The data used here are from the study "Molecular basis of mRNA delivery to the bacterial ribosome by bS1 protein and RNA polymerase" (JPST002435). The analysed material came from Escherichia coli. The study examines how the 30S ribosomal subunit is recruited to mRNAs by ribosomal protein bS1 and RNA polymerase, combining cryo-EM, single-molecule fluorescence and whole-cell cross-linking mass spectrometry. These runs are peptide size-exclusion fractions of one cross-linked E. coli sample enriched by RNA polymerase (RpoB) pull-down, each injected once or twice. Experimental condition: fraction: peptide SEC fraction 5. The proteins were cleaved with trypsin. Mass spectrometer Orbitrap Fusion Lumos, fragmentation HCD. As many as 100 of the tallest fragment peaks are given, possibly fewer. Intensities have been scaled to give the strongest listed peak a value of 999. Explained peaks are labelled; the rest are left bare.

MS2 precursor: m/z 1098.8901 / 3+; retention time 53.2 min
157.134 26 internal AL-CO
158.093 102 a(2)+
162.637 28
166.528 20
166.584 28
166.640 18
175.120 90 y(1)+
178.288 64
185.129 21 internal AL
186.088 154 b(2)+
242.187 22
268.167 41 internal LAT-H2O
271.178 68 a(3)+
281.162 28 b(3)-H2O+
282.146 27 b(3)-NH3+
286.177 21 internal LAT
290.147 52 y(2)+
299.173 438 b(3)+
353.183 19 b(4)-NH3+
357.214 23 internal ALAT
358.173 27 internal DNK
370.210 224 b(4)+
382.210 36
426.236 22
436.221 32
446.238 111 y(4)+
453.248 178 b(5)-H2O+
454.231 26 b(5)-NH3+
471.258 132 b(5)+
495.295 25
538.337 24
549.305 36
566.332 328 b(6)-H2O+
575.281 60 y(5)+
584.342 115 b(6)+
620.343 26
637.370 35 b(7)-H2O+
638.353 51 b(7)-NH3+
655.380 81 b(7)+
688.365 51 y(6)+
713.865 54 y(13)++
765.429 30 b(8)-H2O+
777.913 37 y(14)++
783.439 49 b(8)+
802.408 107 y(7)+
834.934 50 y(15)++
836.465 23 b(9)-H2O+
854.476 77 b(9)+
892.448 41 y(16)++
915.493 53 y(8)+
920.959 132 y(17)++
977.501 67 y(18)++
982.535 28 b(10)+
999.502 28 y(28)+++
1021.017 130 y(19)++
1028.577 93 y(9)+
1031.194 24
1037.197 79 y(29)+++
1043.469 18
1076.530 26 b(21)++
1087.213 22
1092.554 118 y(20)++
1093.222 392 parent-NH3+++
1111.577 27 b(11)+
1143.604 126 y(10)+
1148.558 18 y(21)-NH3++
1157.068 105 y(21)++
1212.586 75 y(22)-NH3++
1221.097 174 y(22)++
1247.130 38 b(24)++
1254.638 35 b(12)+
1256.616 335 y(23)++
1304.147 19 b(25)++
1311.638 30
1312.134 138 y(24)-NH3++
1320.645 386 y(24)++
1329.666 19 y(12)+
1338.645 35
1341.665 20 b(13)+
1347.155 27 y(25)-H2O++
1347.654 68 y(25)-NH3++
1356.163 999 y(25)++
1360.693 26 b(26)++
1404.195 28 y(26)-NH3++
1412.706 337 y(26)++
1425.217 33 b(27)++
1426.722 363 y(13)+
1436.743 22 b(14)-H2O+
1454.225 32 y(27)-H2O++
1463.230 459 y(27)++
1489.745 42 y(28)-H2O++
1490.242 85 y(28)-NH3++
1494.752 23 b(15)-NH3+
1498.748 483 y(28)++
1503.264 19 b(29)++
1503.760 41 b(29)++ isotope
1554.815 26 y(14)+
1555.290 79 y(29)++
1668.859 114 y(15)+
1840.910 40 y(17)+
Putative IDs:
* NALATIAQAQEE(me)SLGDNKPADDLLNLEGVDR (90%)
Modified residues: methylation on E12
Chemical formula: C138H228N40O53
Monoisotopic mass: 3293.6375 Da
Precursor error: +3.3 ppm
Explained intensity: 95%
Cleavages seen: 27 of 30
Protein: Transcription termination/antitermination protein NusA (nusA, P0AFF8)
Residues: 412-442
Species: Escherichia coli
Observed mass: 3293.648 Da
Stretches of unproven order: N1-A2, A20-D21, G28-V29